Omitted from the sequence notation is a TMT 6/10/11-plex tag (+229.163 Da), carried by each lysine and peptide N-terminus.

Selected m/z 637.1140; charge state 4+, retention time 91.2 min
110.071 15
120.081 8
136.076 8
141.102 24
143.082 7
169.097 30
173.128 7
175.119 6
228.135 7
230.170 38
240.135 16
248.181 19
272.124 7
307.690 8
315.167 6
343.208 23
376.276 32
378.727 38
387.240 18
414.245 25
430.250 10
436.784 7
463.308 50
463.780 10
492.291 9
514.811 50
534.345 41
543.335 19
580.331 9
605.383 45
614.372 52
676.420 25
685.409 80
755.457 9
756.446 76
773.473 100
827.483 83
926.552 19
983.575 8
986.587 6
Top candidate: AELAAAAVGSSTTSINVPAAASK (near certain, 99%)
Modifications: only the fixed ones; Theoretical neutral mass: 2544.4165 Da; Matched intensity: 80%; Backbone bonds with an ion: 15 of 22
Fragment annotation:
mz,ion
141.10,PA-CO internal
143.08,AA internal
169.10,PA internal
228.14,IN internal
230.17,cleaved tag
240.14,PAA internal
315.17,SIN internal
376.28,y1
378.73,y6-NH3++
387.24,y6++
430.25,b2
463.31,y2
534.35,y3
543.34,b3
605.38,y4
614.37,b4
676.42,y5
685.41,b5
755.46,y6-H2O
756.45,b6
773.47,y6
827.48,b7
926.55,b8
983.58,b9
986.59,y8

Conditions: The sample is from Homo sapiens. Recorded for this sample: strain: HUDEP2; material: cells; mixed conditions: wild type and HBB knockout. Proteins were digested with trypsin. MS/MS on LTQ Orbitrap, fragmentation by HCD.